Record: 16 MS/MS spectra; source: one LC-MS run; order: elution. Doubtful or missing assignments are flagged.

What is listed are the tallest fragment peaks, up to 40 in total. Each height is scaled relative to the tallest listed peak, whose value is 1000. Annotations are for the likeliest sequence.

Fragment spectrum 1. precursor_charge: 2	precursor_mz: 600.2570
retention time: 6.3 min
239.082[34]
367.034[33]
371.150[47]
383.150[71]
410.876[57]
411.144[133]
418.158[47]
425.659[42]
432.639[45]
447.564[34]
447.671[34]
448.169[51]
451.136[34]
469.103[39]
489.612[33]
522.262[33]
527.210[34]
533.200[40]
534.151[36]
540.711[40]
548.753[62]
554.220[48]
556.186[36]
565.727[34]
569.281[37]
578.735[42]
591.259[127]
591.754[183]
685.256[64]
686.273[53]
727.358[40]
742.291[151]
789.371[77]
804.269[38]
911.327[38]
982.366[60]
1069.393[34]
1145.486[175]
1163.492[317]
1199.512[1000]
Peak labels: 527.210 = b11++; 591.259 = precursor-H2O++; 591.754 = precursor-NH3++; 742.291 = y8+; 911.327 = b9+; 982.366 = b10+; 1199.512 = precursor+
Candidate: KEEAGADDAAAK + an aluminium ion in place of three protons (+23.958 Da) (site open)
Reliability: tentative

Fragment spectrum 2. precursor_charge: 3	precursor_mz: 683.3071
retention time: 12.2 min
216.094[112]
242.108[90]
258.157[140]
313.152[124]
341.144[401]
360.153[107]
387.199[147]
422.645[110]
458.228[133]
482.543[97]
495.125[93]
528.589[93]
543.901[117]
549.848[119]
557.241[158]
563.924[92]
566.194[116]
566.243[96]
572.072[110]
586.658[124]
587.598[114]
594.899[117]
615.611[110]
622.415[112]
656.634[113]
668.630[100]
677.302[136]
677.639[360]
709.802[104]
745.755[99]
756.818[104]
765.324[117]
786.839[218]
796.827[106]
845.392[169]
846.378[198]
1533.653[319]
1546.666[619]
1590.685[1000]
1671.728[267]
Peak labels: 258.157 = y4++; 341.144 = b4-H2O+; 458.228 = b5+; 557.241 = y10-H2O++; 566.243 = y10++; 587.598 = y17+++; 677.302 = precursor-H2O+++; 677.639 = precursor-NH3+++; 709.802 = b15++; 786.839 = y15-H2O++; 845.392 = y16++; 1533.653 = y14+; 1590.685 = y15+; 1671.728 = y16-H2O+
Candidate: ADTAVGATTEPEHGGDPSRR and an aluminium ion in place of three protons (+23.958 Da), position not fixed by the fragments
Reliability: tentative

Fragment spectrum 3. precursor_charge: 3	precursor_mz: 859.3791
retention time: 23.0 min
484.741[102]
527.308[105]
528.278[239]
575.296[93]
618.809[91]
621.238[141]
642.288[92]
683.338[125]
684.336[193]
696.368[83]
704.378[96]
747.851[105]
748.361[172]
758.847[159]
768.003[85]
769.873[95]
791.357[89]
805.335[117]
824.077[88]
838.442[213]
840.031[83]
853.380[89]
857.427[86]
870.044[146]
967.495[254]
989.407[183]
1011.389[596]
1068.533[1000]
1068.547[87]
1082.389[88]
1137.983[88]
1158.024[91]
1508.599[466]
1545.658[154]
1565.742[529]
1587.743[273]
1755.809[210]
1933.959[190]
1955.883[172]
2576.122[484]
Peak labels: 528.278 = b6+; 618.809 = b14++; 621.238 = y6+; 683.338 = b15++; 696.368 = b8+; 758.847 = b16++; 838.442 = b10+; 853.380 = precursor-H2O+++; 967.495 = b11+; 989.407 = y10+; 1068.533 = b12+; 1158.024 = b24++; 1508.599 = y15+; 1587.743 = b17+; 1755.809 = b19+; 1955.883 = b21+; 2576.122 = precursor+
Candidate: KAGEAAPAAAETPAEEAPAAETEEGEG with a sodium ion in place of a proton (+21.982 Da) (unlocalised)
Reliability: tentative

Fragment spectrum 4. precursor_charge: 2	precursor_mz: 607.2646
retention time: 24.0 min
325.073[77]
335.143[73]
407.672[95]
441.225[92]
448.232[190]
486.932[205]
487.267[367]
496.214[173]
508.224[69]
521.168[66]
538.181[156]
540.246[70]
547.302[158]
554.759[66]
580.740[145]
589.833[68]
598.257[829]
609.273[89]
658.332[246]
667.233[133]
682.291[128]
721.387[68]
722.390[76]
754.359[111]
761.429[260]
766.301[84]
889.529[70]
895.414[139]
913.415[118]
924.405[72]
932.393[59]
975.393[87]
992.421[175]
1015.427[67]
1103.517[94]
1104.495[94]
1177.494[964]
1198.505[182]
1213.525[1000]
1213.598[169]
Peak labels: 325.073 = b3+; 335.143 = y2+; 448.232 = y3+; 538.181 = b6+; 547.302 = y4+; 598.257 = precursor-H2O++; 658.332 = y5-H2O+; 667.233 = b7+; 766.301 = b8+; 1213.525 = precursor+
Candidate: DANVGGEVLC[Carbamidomethyl]R with an aluminium ion in place of three protons (+23.958 Da); the site is not settled
Reliability: good
Protein match: Small ribosomal subunit protein uS8 (rpsH, B8H4E8)

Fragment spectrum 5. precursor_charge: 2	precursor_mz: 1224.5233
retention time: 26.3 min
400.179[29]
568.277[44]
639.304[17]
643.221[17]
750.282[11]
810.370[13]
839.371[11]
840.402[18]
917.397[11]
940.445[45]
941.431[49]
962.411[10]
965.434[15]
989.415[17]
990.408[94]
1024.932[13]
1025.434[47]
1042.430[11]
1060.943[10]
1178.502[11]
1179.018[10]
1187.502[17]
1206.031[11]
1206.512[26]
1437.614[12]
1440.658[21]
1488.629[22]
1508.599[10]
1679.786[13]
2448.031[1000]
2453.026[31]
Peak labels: 400.179 = b5+; 568.277 = b7+; 639.304 = b8+; 643.221 = y6+; 940.445 = b11+; 1508.599 = y15+; 2448.031 = precursor+
Candidate: AGEAAPAAAETPAEEAPAAETEEGEG plus a sodium ion in place of a proton (+21.982 Da), site not determined
Reliability: tentative

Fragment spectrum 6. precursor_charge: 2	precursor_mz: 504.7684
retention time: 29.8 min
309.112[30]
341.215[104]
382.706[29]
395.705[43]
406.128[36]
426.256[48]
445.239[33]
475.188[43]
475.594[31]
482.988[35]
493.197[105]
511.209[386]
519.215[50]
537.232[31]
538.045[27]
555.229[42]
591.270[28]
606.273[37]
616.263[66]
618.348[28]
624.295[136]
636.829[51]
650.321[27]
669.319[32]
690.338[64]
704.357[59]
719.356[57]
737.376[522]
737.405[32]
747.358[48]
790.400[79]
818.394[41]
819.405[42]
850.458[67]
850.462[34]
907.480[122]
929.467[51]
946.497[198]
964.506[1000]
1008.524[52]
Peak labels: 341.215 = b4+; 537.232 = y5-H2O+; 555.229 = y5+; 650.321 = y6-H2O+; 690.338 = b7+; 1008.524 = precursor+
Candidate: GGIIIPDTAK + an aluminium ion in place of three protons (+23.958 Da) (site open)
Reliability: tentative

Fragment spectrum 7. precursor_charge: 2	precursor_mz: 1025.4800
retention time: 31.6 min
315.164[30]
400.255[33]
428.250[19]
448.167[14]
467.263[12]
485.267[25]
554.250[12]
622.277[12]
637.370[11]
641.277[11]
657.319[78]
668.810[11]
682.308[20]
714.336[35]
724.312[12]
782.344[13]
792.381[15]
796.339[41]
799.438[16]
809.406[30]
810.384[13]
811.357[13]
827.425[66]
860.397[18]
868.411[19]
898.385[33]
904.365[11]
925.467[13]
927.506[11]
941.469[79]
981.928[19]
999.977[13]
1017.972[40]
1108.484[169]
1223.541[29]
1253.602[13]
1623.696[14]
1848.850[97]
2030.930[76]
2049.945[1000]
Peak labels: 315.164 = b3+; 400.255 = a4+; 428.250 = b4+; 467.263 = b5-H2O+; 485.267 = b5+; 657.319 = b7+; 668.810 = y12++; 682.308 = y6+; 714.336 = b8+; 809.406 = b9-H2O+; 810.384 = b9-NH3+; 827.425 = b9+; 868.411 = y17++; 898.385 = y8+; 941.469 = b10+; 1223.541 = y11+; 1253.602 = b13+; 2049.945 = precursor+
Candidate: VTNIGGDGLNPNTDFSQ[Deamidated]GSR
Reliability: fair
Also possible: VTNIGGDGLNPNTDFSQGSR[Deamidated] (speculative)
The peaks do not settle the modification site.
Protein match: TonB-dependent outer membrane receptor ChvT (chvT, A0A0H3CCA6)

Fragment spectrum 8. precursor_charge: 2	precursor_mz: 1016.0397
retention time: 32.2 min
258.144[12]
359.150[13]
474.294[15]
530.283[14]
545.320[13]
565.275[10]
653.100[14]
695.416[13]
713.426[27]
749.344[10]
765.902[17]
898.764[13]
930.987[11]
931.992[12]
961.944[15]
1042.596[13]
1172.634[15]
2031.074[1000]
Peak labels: 258.144 = y2-H2O+; 474.294 = y4+; 545.320 = y5+; 695.416 = y7-H2O+; 713.426 = y7+; 930.987 = y17++; 1042.596 = y10+; 2031.074 = precursor+
Candidate: AVFTEQALESGK[Carbamidomethyl]PAAVVEK
Reliability: tentative

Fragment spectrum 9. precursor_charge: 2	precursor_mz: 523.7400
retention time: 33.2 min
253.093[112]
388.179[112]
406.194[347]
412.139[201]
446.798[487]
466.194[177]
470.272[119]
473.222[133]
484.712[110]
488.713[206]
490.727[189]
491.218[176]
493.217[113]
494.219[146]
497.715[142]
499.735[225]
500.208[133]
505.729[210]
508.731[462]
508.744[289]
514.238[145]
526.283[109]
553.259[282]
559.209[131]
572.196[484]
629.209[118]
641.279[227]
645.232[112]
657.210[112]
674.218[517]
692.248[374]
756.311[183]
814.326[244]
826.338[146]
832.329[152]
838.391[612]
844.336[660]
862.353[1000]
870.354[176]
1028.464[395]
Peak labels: 388.179 = y4-H2O+; 406.194 = y4+; 494.219 = b5+; 553.259 = y5+; 641.279 = b6+; 692.248 = y6+; 756.311 = b7+; 844.336 = y8-H2O+; 862.353 = y8+
Candidate: AIGLDFDGSK + an aluminium ion in place of three protons (+23.958 Da) (site open)
Reliability: good
Protein match: Glutathione-dependent peroxiredoxin (CCNA_03505, A0A0H3CD91)

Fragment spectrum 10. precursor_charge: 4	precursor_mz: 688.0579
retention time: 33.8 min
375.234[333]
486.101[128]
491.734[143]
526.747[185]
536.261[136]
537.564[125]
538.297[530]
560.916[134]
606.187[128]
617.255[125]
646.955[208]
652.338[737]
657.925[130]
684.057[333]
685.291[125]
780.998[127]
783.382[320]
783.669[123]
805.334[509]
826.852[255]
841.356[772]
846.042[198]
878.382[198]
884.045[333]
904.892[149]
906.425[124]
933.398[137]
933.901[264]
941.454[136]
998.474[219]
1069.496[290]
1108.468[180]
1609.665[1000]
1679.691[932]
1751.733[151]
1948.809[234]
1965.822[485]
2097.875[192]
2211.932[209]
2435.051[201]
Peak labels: 375.234 = y3+; 526.747 = y10-NH3++; 538.297 = y4+; 652.338 = y5+; 783.382 = y6+; 941.454 = y8+; 998.474 = y9+; 1069.496 = y10+; 1609.665 = b16+; 1751.733 = b18+; 1948.809 = b21-H2O+; 2097.875 = b22+; 2211.932 = b23+
Candidate: VDVNQGTTDVDSPTAAAAGGTMNYVTR + a potassium ion in place of a proton (+37.956 Da) (site open)
Reliability: tentative

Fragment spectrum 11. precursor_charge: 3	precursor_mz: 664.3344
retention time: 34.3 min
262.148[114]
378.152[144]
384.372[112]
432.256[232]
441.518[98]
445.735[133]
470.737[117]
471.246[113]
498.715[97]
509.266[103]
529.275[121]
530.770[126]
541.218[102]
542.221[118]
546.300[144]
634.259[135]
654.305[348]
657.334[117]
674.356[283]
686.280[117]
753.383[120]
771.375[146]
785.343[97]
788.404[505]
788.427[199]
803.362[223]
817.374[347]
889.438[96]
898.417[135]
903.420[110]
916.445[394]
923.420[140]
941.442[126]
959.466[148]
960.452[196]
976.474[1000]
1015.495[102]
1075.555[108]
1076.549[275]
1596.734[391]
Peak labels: 262.148 = y2+; 432.256 = y4+; 529.275 = y5-NH3+; 546.300 = y5+; 654.305 = b7+; 657.334 = y6-NH3+; 674.356 = y6+; 771.375 = y7-NH3+; 788.404 = y7+; 817.374 = b8+; 889.438 = y8+; 898.417 = b9-H2O+; 916.445 = b9+; 959.466 = y9-NH3+; 976.474 = y9+; 1015.495 = b10+; 1075.555 = y10+
Candidate: LAN[Ammonia-loss]GSIDYVVSTNQNVASR
Reliability: fair

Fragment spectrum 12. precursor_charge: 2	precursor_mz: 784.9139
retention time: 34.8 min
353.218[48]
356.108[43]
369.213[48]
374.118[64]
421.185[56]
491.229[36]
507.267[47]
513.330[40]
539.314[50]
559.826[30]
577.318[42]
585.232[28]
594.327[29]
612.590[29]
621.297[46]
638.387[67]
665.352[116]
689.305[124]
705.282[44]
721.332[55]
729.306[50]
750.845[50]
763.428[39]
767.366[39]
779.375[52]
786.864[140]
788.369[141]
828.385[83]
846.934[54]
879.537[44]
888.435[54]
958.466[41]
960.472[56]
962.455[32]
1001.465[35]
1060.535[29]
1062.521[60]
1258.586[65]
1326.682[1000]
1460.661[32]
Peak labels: 353.218 = VVGP internal; 369.213 = PGLT internal; 421.185 = y4+; 539.314 = PGLTAV internal; 689.305 = y7+; 763.428 = b8-H2O+; 788.369 = y8+; 958.466 = y10+; 1326.682 = y14+
Candidate: IEPGLTAVVGPNGC[Carbamidomethyl]GK
Reliability: tentative
Also possible: IEPGLTGIVGPNGC[Carbamidomethyl]GK (speculative)
The fragments do not clearly separate these candidates.

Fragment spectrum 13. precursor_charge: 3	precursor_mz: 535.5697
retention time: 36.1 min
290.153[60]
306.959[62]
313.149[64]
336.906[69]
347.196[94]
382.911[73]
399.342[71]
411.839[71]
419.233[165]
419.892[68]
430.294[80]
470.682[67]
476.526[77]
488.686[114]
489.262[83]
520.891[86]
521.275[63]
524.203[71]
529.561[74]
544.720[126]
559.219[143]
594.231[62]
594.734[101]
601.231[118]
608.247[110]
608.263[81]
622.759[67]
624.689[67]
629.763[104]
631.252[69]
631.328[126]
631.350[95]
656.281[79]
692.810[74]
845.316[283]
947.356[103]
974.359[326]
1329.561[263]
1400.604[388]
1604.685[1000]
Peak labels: 347.196 = y3+; 489.262 = y5+; 529.561 = precursor-H2O+++; 629.763 = y12++; 631.350 = y7+; 656.281 = y13-H2O++; 845.316 = b8+; 974.359 = b9+; 1329.561 = b14+; 1400.604 = y14+; 1604.685 = precursor+
Candidate: GFAAFTPDEAAAAAEK with a calcium ion in place of two protons (+37.947 Da); the site is not settled
Reliability: speculative

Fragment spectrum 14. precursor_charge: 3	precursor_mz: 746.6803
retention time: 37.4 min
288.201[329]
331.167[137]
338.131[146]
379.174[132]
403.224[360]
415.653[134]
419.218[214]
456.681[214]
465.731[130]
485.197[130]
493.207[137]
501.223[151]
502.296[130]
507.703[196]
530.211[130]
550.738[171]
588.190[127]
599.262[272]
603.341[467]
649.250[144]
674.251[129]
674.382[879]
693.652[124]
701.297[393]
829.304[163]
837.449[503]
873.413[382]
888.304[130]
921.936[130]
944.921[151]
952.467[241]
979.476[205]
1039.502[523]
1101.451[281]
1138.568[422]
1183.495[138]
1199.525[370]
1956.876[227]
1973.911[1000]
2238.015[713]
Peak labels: 288.201 = y2+; 403.224 = y3+; 493.207 = b4+; 502.296 = y4+; 603.341 = y5+; 674.382 = y6+; 829.304 = b7+; 837.449 = y7+; 873.413 = y16++; 952.467 = y8+; 1039.502 = y9+; 1138.568 = y10+; 1199.525 = b11+; 1956.876 = y18-NH3+; 1973.911 = y18+; 2238.015 = precursor+
Candidate: TYNNEANTVAVSDYATVDLR, carrying a sodium ion in place of a proton (+21.982 Da) at an undetermined site
Reliability: good
Protein match: Vitamin B12 receptor (CCNA_01826, A0A0H3C7I0)

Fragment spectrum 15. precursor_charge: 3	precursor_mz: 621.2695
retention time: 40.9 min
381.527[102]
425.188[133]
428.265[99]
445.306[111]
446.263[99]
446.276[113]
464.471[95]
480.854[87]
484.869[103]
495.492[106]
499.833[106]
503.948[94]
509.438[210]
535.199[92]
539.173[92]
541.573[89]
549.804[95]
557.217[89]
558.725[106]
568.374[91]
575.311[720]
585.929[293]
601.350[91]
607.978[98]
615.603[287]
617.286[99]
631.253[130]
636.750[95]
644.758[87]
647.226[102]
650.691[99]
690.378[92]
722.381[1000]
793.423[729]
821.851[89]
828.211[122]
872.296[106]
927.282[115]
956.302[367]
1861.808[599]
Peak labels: 428.265 = y4-H2O+; 446.276 = y4+; 535.199 = b9++; 575.311 = y5+; 615.603 = precursor-NH3+++; 722.381 = y6+; 793.423 = y7+; 956.302 = b8+; 1861.808 = precursor+
Candidate: YHDVDSSVLAFEIASR plus an iron(III) ion in place of three protons (+52.911 Da), site not determined
Reliability: tentative

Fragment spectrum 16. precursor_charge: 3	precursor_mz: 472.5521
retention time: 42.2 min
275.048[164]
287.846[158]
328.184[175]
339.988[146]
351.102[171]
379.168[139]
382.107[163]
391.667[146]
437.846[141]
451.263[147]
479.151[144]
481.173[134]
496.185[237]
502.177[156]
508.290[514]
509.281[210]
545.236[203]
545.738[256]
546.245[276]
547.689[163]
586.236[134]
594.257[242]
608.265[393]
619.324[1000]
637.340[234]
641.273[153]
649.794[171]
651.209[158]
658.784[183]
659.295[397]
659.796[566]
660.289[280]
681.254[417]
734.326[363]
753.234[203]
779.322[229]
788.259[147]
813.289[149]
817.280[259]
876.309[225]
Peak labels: 328.184 = b3+; 451.263 = y3+; 508.290 = y4+; 619.324 = y5-H2O+; 637.340 = y5+; 649.794 = y11-H2O++; 658.784 = y11++; 779.322 = b7+; 876.309 = y7+
Candidate: VLDVLADEGYIR with an iron(III) ion in place of three protons (+52.911 Da); the site is not settled
Reliability: good
Protein match: Small ribosomal subunit protein uS8 (rpsH, B8H4E8)

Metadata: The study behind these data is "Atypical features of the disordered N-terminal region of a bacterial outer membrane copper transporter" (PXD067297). Sample species: Caulobacter vibrioides NA1000. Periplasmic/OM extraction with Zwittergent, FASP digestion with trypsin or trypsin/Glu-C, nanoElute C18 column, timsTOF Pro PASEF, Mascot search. Sample conditions: strain: NA1000; medium: PYE. Digested with trypsin. For these measurements the instrument was timsTOF Pro.